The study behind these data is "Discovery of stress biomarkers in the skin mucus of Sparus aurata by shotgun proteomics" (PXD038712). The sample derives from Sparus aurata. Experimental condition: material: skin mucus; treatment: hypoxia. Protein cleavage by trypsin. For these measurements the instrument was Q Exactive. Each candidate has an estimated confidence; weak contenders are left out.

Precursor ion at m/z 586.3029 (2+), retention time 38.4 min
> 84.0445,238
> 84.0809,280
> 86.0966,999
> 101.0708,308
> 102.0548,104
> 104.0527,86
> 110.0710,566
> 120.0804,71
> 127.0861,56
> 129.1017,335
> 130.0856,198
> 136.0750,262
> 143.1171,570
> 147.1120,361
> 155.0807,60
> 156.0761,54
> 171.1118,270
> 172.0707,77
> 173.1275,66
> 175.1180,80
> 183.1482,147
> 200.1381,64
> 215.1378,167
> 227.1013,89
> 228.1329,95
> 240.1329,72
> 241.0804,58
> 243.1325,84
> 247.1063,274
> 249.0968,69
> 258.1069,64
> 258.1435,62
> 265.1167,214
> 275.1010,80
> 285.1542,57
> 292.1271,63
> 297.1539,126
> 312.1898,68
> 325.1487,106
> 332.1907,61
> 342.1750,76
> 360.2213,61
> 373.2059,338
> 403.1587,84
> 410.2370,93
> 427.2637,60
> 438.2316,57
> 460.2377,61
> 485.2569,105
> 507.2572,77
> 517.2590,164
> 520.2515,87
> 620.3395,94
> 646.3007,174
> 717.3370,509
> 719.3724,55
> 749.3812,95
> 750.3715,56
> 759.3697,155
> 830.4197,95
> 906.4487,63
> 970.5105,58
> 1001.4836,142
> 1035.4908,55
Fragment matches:
147.1120  y1
373.2059  y3
460.2377  y4
517.2590  y5
646.3007  y6
717.3370  y7
830.4197  y8
1001.4836  y10
171.1118  b2
228.1329  b3
342.1750  b4
129.1017  y1-H2O
130.0856  y1-NH3
258.1435  y2-H2O
325.1487  b4-NH3
438.2316  b5-NH3
143.1171  a2
200.1381  a3
172.0707  int(GN)
227.1013  int(PE)
258.1069  int(AEG)
285.1542  int(LGN)
84.0445  Imm-E-H2O
84.0809  Imm-K-NH3
86.0966  Imm-L/I
102.0548  Imm-E
Best hit: GLGNIAEGSPEK
Estimated probability: 99%
Lower-ranked matches: nothing close
Theoretical neutral mass: 1170.5881 Da | Precursor error: +2.7 ppm | Explained intensity: 57% | Bonds covered: 9 of 11 | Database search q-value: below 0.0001 | Taxon: Sparus aurata | Residues whose order the peaks leave open: G1-L2, P10-E11